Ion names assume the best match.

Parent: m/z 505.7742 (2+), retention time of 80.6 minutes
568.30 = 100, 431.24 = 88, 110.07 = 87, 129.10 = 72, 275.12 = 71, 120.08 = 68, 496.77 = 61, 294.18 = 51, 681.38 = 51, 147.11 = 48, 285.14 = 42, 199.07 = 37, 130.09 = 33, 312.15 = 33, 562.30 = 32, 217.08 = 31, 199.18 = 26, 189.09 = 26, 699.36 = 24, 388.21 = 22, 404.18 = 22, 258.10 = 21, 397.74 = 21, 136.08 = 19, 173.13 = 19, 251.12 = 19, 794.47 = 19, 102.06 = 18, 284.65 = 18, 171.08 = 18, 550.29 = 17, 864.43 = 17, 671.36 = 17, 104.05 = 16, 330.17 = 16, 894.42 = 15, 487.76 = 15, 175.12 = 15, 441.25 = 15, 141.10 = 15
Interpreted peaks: {"a1": 102.06, "H immonium": 110.07, "F immonium": 120.08, "y1-H2O": 129.10, "y1-NH3": 130.09, "y1": 147.11, "a2": 189.09, "b2-H2O": 199.07, "b2": 217.08, "int(HH)": 275.12, "y4 2+": 284.65, "int(HF)": 285.14, "y2": 294.18, "b3-H2O": 312.15, "b3": 330.17, "int(IHH)": 388.21, "y6 2+": 397.74, "y3": 431.24, "y7 2+": 441.25, "precursor-H2O 2+": 496.77, "y4-H2O": 550.29, "b5-H2O": 562.30, "y4": 568.30, "y5": 681.38, "b6-H2O": 699.36, "y6": 794.47, "b7": 864.43}
Sequence: ESLIHHFK
Conf.: very strong, 99%
Other possibilities: none found
PTMs: none
Calculated monoisotopic mass: 1009.5345 Da
Mass error: -0.7 ppm
Bond coverage: 7 of 7
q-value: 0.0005
Taxon: Mus musculus
Specificity: one end was not made by the enzyme

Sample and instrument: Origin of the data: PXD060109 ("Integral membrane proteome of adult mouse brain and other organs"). Species: Mus musculus. Conditions of this sample: genotype: wild type; material: heart; extract: integral membrane fraction (carbonate-extracted); time: adult. The sample was digested using trypsin.